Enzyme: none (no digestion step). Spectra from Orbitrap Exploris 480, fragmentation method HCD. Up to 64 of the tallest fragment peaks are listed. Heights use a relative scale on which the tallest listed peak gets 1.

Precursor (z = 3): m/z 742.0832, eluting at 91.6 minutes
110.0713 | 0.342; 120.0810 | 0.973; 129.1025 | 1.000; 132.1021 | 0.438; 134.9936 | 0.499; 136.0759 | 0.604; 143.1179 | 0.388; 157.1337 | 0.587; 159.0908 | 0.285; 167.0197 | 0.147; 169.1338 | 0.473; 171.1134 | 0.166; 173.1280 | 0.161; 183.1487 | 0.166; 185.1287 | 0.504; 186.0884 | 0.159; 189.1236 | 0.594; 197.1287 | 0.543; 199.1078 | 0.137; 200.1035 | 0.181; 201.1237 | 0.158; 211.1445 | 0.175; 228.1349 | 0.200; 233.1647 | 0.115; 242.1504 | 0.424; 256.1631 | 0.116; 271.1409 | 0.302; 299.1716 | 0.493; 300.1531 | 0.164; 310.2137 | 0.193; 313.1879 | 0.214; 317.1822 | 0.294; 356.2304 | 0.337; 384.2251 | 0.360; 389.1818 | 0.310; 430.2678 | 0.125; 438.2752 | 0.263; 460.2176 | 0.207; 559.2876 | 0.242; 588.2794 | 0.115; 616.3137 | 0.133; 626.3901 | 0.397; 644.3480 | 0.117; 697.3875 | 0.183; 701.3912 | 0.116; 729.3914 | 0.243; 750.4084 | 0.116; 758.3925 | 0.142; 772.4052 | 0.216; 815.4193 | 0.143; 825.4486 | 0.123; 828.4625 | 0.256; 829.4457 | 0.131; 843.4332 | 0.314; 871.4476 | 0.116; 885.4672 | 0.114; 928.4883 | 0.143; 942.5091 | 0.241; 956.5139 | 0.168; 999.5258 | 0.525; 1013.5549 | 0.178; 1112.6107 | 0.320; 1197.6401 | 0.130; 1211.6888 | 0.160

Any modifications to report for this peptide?
No modification to report.

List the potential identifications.
ALAGAPYQAVGLVQGTTPVLQGL
Conf.: high, 99%

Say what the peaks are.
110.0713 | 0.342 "n/a"; 120.0810 | 0.973 "n/a"; 129.1025 | 1.000 "n/a"; 132.1021 | 0.438 "y1"; 134.9936 | 0.499 "n/a"; 136.0759 | 0.604 "imm(Y)"; 143.1179 | 0.388 "n/a"; 157.1337 | 0.587 "a2"; 159.0908 | 0.285 "n/a"; 167.0197 | 0.147 "n/a"; 169.1338 | 0.473 "n/a"; 171.1134 | 0.166 "y2-H2O"; 173.1280 | 0.161 "n/a"; 183.1487 | 0.166 "n/a"; 185.1287 | 0.504 "b2"; 186.0884 | 0.159 "n/a"; 189.1236 | 0.594 "y2"; 197.1287 | 0.543 "n/a"; 199.1078 | 0.137 "n/a"; 200.1035 | 0.181 "int(AGA)"; 201.1237 | 0.158 "n/a"; 211.1445 | 0.175 "n/a"; 228.1349 | 0.200 "int(AVG)"; 233.1647 | 0.115 "n/a"; 242.1504 | 0.424 "int(LAG)"; 256.1631 | 0.116 "b3"; 271.1409 | 0.302 "n/a"; 299.1716 | 0.493 "y3-H2O"; 300.1531 | 0.164 "y3-NH3"; 310.2137 | 0.193 "int(PVL)"; 313.1879 | 0.214 "b4"; 317.1822 | 0.294 "y3"; 356.2304 | 0.337 "a5"; 384.2251 | 0.360 "b5"; 389.1818 | 0.310 "int(PYQ)"; 430.2678 | 0.125 "y4"; 438.2752 | 0.263 "int(PVLQ)"; 460.2176 | 0.207 "int(APYQ)"; 559.2876 | 0.242 "int(PYQAV)"; 588.2794 | 0.115 "n/a"; 616.3137 | 0.133 "int(PYQAVG)"; 626.3901 | 0.397 "y6"; 644.3480 | 0.117 "b7"; 697.3875 | 0.183 "n/a"; 701.3912 | 0.116 "n/a"; 729.3914 | 0.243 "n/a"; 750.4084 | 0.116 "n/a"; 758.3925 | 0.142 "n/a"; 772.4052 | 0.216 "b8"; 815.4193 | 0.143 "n/a"; 825.4486 | 0.123 "n/a"; 828.4625 | 0.256 "n/a"; 829.4457 | 0.131 "n/a"; 843.4332 | 0.314 "b9"; 871.4476 | 0.116 "n/a"; 885.4672 | 0.114 "n/a"; 928.4883 | 0.143 "n/a"; 942.5091 | 0.241 "b10"; 956.5139 | 0.168 "n/a"; 999.5258 | 0.525 "b11"; 1013.5549 | 0.178 "y10"; 1112.6107 | 0.320 "b12"; 1197.6401 | 0.130 "n/a"; 1211.6888 | 0.160 "b13"

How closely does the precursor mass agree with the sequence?
The theoretical value, m/z 742.0827, yields a relative error of +0.7 ppm.

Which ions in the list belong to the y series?
y1, y2, y3, y4, y6 and y10.

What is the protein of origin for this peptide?
D-3-phosphoglycerate dehydrogenase (PHGDH, O43175, Homo sapiens), residues 426 to 448.

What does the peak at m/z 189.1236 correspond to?
m/z 189.1236 = y2; the last 2 residues (GL), charge 1+.